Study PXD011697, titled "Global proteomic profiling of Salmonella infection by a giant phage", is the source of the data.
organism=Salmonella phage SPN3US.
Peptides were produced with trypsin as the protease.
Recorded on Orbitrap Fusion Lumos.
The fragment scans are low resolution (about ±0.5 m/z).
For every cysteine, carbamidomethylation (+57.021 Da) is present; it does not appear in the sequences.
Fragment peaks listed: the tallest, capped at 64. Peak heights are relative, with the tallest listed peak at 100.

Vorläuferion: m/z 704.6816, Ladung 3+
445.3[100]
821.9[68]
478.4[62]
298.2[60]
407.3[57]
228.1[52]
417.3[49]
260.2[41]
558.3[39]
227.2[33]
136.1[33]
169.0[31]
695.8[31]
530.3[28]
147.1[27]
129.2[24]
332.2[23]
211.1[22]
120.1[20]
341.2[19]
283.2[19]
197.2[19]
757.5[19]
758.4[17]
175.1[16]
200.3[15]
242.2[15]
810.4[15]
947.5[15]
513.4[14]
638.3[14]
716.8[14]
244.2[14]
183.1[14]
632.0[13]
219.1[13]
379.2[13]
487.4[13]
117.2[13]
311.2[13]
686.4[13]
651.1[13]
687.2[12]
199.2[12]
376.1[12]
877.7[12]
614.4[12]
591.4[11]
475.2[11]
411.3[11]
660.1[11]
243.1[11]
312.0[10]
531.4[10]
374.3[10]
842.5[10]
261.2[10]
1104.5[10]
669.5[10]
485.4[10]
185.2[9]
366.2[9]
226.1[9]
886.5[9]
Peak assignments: y_1+ (147.1), y_3+ (376.1), y_4+ (475.2), y_5+ (638.3), y_7+ (810.4), y_8+ (947.5), y_11++ (660.1), y_12++ (716.8), y_12+++ (478.4), y_14++ (821.9), y_15++ (886.5), y_15+++ (591.4), b_2+ (228.1), b_3+ (341.2), y_1-H2O+ (129.2), y_2-H2O+ (244.2), b_2-NH3+ (211.1), imm. Y (136.1)
Candidate sequences:
* VQLEPINEELHGDYVNDK, probability 99%
Formula: C92H142N24O33
Monoisotopic mass: 2111.0171 Da
Share of listed intensity explained: 31%
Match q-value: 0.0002
Observed mass: 2111.023 Da
Order taken from the database: V1-Q2, P5-I6, E8-L10, G12-D13, N16-D17